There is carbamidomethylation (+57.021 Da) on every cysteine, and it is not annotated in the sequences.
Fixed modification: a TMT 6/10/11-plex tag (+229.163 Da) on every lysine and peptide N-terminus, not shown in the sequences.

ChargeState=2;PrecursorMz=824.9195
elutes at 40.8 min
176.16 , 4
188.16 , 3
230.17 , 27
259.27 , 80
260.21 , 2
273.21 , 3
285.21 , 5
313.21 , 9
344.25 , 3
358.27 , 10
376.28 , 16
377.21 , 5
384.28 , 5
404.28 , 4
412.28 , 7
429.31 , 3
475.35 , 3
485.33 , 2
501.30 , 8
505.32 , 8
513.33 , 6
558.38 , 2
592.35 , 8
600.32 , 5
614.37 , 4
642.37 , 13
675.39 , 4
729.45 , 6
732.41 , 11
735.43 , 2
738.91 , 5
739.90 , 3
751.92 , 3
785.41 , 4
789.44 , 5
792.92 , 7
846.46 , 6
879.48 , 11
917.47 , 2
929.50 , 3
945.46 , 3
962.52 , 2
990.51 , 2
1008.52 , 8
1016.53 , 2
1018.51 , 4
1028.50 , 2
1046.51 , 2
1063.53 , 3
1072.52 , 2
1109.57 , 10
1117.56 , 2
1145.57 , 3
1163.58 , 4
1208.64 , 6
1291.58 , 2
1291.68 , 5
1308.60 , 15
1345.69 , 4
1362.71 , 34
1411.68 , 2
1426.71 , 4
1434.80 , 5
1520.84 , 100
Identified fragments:
mz,ion
376.28,y(1)
505.32,y(2)
592.35,y(3)
1072.52,y(7)
377.21,b(1)
358.27,y(1)-H2O
675.39,y(4)-CH4SO
732.41,y(5)-CH4SO
879.48,y(6)-CH4SO
1008.52,y(7)-CH4SO
1109.57,y(8)-CH4SO
1208.64,y(9)-CH4SO
412.28,b(2)-CH4SO
513.33,b(3)-CH4SO
642.37,b(4)-CH4SO
789.44,b(5)-CH4SO
846.46,b(6)-CH4SO
792.92,parent-CH4SO^2
230.17,whole tag
Top candidate: M(+15.99)VTEFGM(+15.99)SEK
Match confidence: good
Modifications: oxidation on M1 and oxidation on M7 | Chemical formula: C65[13C]8H119N13[15N]2O23S2 | Calculated mass: 1647.8254 Da | Error: -0.6 ppm | Bond coverage: 5 of 9 | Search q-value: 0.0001 | Protein's organism: Bacillus subtilis | Observed mass: 1647.824 Da

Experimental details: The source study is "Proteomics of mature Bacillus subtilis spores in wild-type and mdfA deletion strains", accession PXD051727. The sample comes from Bacillus subtilis PY79. Conditions of this sample: strain: PY79; material: mature spores; extract: high pH reversed-phase peptide fraction; fraction: 3. Peptides were generated by digestion with trypsin. Data acquired on Orbitrap Fusion.